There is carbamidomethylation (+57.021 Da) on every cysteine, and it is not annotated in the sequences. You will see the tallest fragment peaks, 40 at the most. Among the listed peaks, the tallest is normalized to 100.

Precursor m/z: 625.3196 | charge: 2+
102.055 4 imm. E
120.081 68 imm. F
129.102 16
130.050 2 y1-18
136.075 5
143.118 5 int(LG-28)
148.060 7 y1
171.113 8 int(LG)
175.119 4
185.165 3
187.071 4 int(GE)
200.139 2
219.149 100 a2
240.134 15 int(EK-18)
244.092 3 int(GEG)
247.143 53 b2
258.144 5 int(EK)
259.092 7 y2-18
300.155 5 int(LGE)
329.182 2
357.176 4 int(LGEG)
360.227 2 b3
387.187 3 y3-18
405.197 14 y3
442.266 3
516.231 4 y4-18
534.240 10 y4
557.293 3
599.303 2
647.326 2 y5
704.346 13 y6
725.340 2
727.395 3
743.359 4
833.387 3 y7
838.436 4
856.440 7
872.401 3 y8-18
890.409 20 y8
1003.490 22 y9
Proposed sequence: FVLGEGIEKEE
Estimated probability: 99%
Matched intensity: 86%
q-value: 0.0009
Precursor neutral mass: 1248.625 Da

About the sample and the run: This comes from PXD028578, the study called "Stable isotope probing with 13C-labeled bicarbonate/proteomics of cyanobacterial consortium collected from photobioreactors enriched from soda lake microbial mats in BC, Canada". The proteins underwent trypsin digestion. MS instrument: Q Exactive | fragmentation: HCD.